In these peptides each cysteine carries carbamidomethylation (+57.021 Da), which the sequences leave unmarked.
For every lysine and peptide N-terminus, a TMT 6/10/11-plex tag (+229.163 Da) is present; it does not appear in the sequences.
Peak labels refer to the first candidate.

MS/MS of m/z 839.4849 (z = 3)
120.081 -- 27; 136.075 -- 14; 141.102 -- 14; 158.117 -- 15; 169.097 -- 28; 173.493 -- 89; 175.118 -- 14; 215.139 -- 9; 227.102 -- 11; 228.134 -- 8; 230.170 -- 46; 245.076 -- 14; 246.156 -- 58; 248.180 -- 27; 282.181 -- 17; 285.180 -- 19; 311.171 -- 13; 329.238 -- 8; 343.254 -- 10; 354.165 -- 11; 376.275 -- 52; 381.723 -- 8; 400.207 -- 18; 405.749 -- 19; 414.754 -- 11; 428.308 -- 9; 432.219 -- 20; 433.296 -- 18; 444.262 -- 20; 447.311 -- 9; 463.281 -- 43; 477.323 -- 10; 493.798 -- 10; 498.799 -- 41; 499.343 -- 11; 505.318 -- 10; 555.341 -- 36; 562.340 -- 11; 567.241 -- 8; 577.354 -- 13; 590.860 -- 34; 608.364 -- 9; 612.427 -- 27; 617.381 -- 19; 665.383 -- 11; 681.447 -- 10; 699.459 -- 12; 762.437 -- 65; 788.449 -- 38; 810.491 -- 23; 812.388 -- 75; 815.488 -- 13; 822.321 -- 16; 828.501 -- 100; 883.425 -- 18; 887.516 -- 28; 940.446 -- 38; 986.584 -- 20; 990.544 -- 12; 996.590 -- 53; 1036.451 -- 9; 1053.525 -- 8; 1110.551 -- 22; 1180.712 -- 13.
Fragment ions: y1 (175.12) | internal GLG (228.13) | whole tag (230.17) | y2 (246.16) | internal PAL (282.18) | b1 (329.24) | b2 (428.31) | y4 (432.22) | b3 (499.34) | internal PPADAD (567.24) | b4 (612.43) | b5-H2O (681.45) | b5 (699.46) | b6-H2O (810.49) | y8 (812.39) | b6 (828.50) | y9 (883.43) | y10 (940.45) | b8 (996.59) | y11 (1053.53) | y12 (1110.55) | b10 (1180.71)
Candidate: VVALSEPALALLGLGAPPADADAR [0.90]
Chemical formula: C110[13C]4H191N28[15N]O34 | Precursor error: +4.6 ppm | Intensity explained: 40% | Cleavages seen: 16 of 23 | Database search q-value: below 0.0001

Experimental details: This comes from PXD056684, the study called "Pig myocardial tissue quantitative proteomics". The material is from Sus scrofa domesticus. Digestion of the proteins employed trypsin. Instrument: Orbitrap Fusion; fragmentation: HCD.